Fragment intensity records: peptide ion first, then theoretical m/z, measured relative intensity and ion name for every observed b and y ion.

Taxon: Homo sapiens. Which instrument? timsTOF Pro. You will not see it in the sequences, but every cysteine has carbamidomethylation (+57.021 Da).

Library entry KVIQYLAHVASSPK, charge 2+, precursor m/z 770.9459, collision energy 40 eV
816.50 [999] [b7]
725.39 [917] [y7]
588.34 [859] [y6]
244.17 [834] [y2]
469.31 [776] [b4]
796.43 [743] [y8]
632.38 [735] [b5]
1052.63 [726] [b9]
1123.66 [669] [b10]
953.56 [636] [b8]
909.52 [611] [y9]
489.27 [537] [y5]
745.46 [528] [b6]
1200.64 [388] [y11]
1072.58 [347] [y10]
1412.79 [198] [y13]

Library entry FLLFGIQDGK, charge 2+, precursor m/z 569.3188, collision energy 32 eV
261.16 [999] [b2]
877.48 [787] [y8]
319.16 [599] [y3]
764.39 [562] [y7]
617.33 [556] [y6]
990.56 [506] [y9]
447.22 [443] [y4]
374.24 [381] [b3]
560.30 [300] [y5]

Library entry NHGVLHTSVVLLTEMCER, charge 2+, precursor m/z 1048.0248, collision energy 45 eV
825.32 [999] [y6]
938.41 [905] [y7]
408.20 [886] [b4]
309.13 [877] [b3]
658.34 [829] [b6]
1249.63 [820] [y10]
521.28 [688] [b5]
1437.71 [659] [y12]
595.23 [650] [y4]
724.28 [603] [y5]
1157.64 [584] [b11]
1051.49 [565] [y8]
1336.66 [547] [y11]
846.42 [519] [b8]
759.39 [264] [b7]

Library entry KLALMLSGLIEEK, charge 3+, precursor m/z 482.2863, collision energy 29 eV
405.20 [999] [y3]
518.28 [869] [y4]
631.37 [699] [y5]
276.16 [503] [y2]
426.31 [503] [b4]
775.42 [390] [y7]
670.43 [260] [b6]

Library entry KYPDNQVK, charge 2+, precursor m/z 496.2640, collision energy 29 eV
700.36 [999] [y6]
845.42 [691] [b7]
618.29 [685] [b5]
603.31 [668] [y5]
504.25 [537] [b4]
863.43 [394] [y7]
488.28 [371] [y4]

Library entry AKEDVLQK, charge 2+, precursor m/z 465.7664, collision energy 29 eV
731.39 [999] [y6]
275.17 [882] [y2]
388.26 [689] [y3]
329.18 [602] [b3]
487.32 [526] [y4]
602.35 [485] [y5]
444.21 [479] [b4]
859.49 [421] [y7]
656.36 [386] [b6]
543.28 [380] [b5]

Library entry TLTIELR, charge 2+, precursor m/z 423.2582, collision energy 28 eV
288.20 [999] [y2]
417.25 [999] [y3]
631.38 [848] [y5]
744.46 [556] [y6]
429.27 [528] [b4]
530.33 [85] [y4]

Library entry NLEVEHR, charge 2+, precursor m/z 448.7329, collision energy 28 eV
357.18 [999] [b3]
228.13 [845] [b2]
312.18 [831] [y2]
669.33 [761] [y5]
782.42 [713] [y6]
441.22 [678] [y3]
540.29 [307] [y4]